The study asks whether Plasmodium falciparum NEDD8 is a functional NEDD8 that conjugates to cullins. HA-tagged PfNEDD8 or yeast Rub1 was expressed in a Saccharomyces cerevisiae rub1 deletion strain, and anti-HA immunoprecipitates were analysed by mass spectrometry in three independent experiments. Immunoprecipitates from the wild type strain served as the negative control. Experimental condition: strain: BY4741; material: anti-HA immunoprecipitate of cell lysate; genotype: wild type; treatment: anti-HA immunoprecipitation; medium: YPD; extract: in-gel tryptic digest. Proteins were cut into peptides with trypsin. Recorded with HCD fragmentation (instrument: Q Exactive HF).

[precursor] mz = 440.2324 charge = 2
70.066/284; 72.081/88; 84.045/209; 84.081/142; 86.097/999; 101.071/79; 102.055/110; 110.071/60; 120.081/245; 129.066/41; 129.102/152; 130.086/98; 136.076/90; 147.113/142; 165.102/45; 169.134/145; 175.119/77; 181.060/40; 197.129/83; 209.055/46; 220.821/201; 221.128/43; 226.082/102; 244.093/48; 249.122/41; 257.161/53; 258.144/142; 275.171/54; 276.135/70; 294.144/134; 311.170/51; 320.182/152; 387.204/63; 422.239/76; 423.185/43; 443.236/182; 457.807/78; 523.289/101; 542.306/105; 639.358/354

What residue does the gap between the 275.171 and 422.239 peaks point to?
Gap of 147.068 observed, consistent with residue mass 147.068 for phenylalanine (F).

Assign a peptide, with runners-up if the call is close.
ENLTFQK 0.99

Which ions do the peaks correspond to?
y1 = 147.113 | y2 = 275.171 | y3 = 422.239 | y4 = 523.289 | b2 = 244.093 | y1-H2O = 129.102 | y1-NH3 = 130.086 | y2-H2O = 257.161 | y2-NH3 = 258.144 | b2-H2O = 226.082 | a1 = 102.055 | int TF-CO = 221.128 | int TF = 249.122 | int FQ = 276.135 | immonium E-H2O = 84.045 | immonium K-NH3 = 84.081 | immonium L/I = 86.097 | immonium Q = 101.071 | immonium F = 120.081